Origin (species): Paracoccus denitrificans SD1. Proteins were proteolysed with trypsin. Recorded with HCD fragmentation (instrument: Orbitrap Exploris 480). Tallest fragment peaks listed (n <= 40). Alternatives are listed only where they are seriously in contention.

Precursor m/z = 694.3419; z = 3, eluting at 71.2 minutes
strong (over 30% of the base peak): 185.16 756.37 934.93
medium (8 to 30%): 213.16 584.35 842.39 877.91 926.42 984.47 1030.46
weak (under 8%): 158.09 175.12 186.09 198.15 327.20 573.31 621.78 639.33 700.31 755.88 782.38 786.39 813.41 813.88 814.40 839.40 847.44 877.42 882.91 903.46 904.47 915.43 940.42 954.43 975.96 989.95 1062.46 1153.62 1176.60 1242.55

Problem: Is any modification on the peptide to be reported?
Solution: Yes, this peptide has deamidation on N10.

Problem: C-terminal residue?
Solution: Residue: arginine (R).

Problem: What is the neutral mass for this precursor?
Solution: First m/z − 1.00728, then × 3: 2080.004 Da.

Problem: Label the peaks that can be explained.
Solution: y1 +R (175.12), y5 (639.33), y6 +F (786.39), y7 +E (915.43), y8 +D (1030.46), y10 +PN[Deamidated] (1242.55), y10 2+ (621.78), y12 2+ +IR (756.37), y13 2+ +D (813.88), y14 2+ +G (842.39), y15 2+ +A (877.91), y16 2+ +N (934.93), y17 2+ +V (984.47), b2 +LV (213.16), b3 +N (327.20), y1-NH3 (158.09), y16-NH3 2+ (926.42), y17-NH3 2+ (975.96), a2 (185.16), internal NA (186.09)

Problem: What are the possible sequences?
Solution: LVNAGDIRPN[Deamidated]DEFYMLGR
Probability: 98%
Other contenders: -

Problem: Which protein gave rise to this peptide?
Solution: Uncharacterized peroxidase-related enzyme (Pden_3877, A1B8U9), residues 182 to 199.

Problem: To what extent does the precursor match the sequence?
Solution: The calculated m/z comes out at 694.3422, for an error of -0.4 ppm.

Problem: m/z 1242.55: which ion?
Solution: The peak at m/z 1242.55 belongs to y10, i.e. the last 10 residues (PNDEFYMLGR), charge 1+.